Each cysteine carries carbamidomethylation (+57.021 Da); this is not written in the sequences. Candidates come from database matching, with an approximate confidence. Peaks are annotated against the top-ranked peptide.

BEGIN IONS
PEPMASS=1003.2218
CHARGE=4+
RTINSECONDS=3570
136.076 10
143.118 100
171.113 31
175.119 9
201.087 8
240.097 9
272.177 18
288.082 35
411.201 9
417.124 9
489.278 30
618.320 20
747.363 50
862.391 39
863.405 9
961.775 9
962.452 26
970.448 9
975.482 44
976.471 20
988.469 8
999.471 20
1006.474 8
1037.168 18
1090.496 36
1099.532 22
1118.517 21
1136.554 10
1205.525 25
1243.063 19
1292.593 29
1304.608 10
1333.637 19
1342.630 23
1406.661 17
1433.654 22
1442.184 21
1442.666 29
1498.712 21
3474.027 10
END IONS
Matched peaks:
175.119 y_1 +R
489.278 y_4 +GKE
618.320 y_5 +E
747.363 y_6 +E
862.391 y_7 +D
975.482 y_8 +I
1090.496 y_9 +D
1205.525 y_10 +D
1304.608 y_11 +V
1433.654 y_12 +E
970.448 y_16(2+)
1243.063 y_21(2+)
1292.593 y_22(2+) +V
1406.661 y_24(2+) +EV
1442.184 y_25(2+) +A
961.775 y_25(3+)
1498.712 y_26(2+) +L
999.471 y_26(3+)
1037.168 y_27(3+) +I
171.113 b_2 +AV
1333.637 y_23-NH3(2+)
143.118 a_2
201.087 int AE
288.082 int DGD
417.124 int DGDE
136.076 Imm-Y
Peptide matches: {"AVDGDEQWILAEVVSYSHATNKYEVDDIDEEGKER": 0.99}
Modified residues: none
Precursor error: +2.0 ppm
Protein match: SAGA-associated factor 29 (SGF29, Q96ES7)
Protein's organism: Homo sapiens

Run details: The biological material was derived from Homo sapiens. Enzyme used for proteolysis: trypsin. Ions fragmented via HCD.